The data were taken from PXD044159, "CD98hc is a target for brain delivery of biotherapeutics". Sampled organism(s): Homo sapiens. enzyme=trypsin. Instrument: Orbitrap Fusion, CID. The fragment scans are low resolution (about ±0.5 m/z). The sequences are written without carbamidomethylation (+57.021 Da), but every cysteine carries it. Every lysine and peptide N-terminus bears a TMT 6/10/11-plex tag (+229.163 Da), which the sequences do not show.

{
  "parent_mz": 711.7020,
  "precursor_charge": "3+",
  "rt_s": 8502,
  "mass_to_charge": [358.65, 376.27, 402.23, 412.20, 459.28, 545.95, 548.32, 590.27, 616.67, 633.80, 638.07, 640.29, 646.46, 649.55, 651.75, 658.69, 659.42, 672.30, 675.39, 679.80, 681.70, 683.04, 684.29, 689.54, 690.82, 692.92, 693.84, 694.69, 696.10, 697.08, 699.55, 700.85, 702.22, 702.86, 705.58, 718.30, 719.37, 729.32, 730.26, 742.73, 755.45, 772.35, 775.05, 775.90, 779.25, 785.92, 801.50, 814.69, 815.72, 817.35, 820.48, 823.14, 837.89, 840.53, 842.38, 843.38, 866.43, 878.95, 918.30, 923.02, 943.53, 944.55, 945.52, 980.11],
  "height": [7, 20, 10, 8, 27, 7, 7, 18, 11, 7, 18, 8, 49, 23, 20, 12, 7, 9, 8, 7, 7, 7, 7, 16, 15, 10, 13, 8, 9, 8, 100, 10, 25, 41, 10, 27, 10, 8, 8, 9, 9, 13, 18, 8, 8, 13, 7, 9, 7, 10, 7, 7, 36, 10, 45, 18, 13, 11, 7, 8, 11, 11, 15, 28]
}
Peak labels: 402.23 -> y3 +NLR, 459.28 -> y4 +G, 590.27 -> y5 +M, 718.30 -> y6 +Q, 817.35 -> y7 +V, 918.30 -> y8 +T, 646.46 -> y11++ +PEF, 702.86 -> y12++ +L, 729.32 -> b5, 842.38 -> b6 +L, 772.35 -> b12++, 837.89 -> b13++ +M, 866.43 -> b14++ +G, 980.11 -> b16++ +NL, 412.20 -> b2-H2O, 699.55 -> b11-H2O++, 719.37 -> y6 M+1, 843.38 -> b6 M+1
Leading candidate: EAPDSLPEFTVQMGNLR, probability 0.99
Chemical formula: C90[13C]4H150N23[15N]O30S
Share of listed intensity explained: 49%
Bond coverage: 9 of 16
Species: Homo sapiens
Order not shown by the fragments: E1-S5, P7-F9, N15-L16